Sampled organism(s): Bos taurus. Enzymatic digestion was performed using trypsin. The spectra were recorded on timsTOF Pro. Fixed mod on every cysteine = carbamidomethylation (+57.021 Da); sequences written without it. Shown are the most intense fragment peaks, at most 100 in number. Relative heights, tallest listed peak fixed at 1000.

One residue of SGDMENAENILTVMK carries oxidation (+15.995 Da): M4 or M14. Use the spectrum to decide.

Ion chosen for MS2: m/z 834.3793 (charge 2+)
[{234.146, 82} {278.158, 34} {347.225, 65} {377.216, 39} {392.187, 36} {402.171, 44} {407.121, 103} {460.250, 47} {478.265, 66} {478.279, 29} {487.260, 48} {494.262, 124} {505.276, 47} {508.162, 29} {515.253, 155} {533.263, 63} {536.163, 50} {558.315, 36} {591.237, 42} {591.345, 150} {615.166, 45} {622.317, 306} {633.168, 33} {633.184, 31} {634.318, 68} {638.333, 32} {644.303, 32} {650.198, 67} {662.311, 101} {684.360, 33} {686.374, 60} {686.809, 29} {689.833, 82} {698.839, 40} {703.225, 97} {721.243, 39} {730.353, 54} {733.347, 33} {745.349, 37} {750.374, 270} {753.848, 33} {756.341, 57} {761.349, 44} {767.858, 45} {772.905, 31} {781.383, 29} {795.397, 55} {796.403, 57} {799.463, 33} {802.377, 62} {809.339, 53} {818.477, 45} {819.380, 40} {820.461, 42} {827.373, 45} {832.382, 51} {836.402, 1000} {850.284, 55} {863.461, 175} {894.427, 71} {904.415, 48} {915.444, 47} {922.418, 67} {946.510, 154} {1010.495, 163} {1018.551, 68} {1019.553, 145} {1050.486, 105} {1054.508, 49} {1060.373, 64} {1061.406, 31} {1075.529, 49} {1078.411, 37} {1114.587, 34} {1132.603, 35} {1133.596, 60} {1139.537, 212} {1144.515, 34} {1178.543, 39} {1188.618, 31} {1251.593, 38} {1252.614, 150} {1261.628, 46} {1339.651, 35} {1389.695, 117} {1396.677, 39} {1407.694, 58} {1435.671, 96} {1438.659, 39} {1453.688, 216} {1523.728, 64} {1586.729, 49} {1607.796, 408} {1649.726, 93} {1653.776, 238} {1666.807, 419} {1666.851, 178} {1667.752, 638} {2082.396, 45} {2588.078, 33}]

site: M4 | peptide: SGDM(+15.99)ENAENILTVMK. The fragment evidence, b4 at 407.121, y5 at 591.345 and y9 at 1018.551, agrees with M4 but not with M14.

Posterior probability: 0.99
Ions assigned: 1667.75 prec, 622.32 y11-H2O++, 591.35 y5, 407.12 b4, 703.23 b7-H2O, 1018.55 y9, 650.20 b6, 478.27 y4, 1060.37 b10-NH3, 1523.73 y13, 802.38 prec-CH4SO++, 850.28 b8, 536.16 b5, 460.25 y4-H2O, 1261.63 y11, 818.48 y7, 721.24 b7, 377.22 y3, 1132.60 y10, 1114.59 y10-H2O, 278.16 y2, 753.85 y13-NH3++, 633.18 b6-NH3